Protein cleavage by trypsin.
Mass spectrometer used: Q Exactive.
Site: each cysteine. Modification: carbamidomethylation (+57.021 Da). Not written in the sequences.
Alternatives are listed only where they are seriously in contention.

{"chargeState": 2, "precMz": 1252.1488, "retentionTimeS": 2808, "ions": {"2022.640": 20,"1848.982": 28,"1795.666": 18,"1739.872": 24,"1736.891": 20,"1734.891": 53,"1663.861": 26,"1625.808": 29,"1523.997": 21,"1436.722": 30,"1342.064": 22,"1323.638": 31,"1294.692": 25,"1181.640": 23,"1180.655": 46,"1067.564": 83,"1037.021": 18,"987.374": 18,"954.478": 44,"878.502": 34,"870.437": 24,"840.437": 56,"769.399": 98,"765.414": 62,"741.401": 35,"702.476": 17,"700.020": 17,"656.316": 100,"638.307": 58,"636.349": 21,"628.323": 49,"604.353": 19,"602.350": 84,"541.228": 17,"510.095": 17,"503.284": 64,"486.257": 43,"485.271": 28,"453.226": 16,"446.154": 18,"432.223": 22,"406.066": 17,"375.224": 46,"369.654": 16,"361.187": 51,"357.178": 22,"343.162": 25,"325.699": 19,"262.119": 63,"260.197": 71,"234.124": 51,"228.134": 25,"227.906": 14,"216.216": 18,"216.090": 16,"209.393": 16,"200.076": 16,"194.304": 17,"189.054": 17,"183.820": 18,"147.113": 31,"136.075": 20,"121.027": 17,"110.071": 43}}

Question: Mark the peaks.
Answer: y1 at 147.113, y2 at 260.197, y3 at 375.224, y4 at 503.284, y5 at 602.350, y6 at 765.414, y7 at 878.502, y11 at 1323.638, y12 at 1436.722, y14 at 1663.861, y15 at 1734.891, b2 at 262.119, b3 at 361.187, b4 at 432.223, b6 at 656.316, b7 at 769.399, b8 at 840.437, b9 at 954.478, b10 at 1067.564, b11 at 1180.655, b12 at 1294.692, y4-18 at 485.271, y4-17 at 486.257, b6-18 at 638.307, a2 at 234.124, a6 at 628.323, a7 at 741.401, NI internal at 228.134, VQD internal at 343.162, QDL internal at 357.178, NSED internal at 446.154, immonium H at 110.071, immonium Y at 136.075

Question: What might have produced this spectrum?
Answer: NFVASHIANILNSEDLYVQDLK
Confidence: 0.99

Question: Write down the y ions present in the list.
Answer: y1, y2, y3, y4, y5, y6, y7, y11, y12, y14 and y15.